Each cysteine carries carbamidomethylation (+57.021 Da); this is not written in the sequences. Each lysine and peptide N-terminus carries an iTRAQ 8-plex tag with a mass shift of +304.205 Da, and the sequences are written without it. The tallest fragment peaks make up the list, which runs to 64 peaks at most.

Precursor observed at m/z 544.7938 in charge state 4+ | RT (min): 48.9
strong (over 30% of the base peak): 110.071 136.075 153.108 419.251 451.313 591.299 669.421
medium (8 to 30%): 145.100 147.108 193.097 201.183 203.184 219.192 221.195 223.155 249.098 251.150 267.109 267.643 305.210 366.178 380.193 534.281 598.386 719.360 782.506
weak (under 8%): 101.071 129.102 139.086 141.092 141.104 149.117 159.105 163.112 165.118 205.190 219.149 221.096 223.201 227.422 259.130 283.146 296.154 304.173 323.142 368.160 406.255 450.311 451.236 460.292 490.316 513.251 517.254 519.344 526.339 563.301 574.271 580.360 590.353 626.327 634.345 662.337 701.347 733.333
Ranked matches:
1) NN(+0.98)GAGYFVEHLAFK (prob. 0.98)
PTMs: deamidation on N2 | Formula: C87[13C]14H150N24[15N]2O27 | Calculated mass: 2175.1574 Da | Intensity explained: 60% | Bond coverage: 10 of 13 | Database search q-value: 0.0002 | Neutral mass: 2175.146 Da | Residues whose order the peaks leave open: Y6-E9
Ions assigned:
110.071,H immonium
136.075,Y immonium
223.155,int. HL-CO
249.098,int. EH-H2O
251.150,int. HL
267.109,int. EH
305.210,whole tag
366.178,int. VEH
368.160,int. GYF
380.193,int. EHL
419.251,b1
451.313,y1
460.292,y5^2
517.254,b2-NH3
534.281,b2
563.301,a3
574.271,b3-NH3
591.299,b3
598.386,y2
634.345,a4
662.337,b4
669.421,y3
701.347,b5-H2O
719.360,b5
782.506,y4

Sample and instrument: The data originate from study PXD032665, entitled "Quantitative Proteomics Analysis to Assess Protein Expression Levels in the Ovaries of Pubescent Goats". Biological source: Capra hircus. Recorded for this sample: strain: Anhui white goat; material: ovary; itraq mix: prepubertal and pubertal ovaries. The enzyme used for digestion was trypsin. The peptides were measured on Q Exactive HF.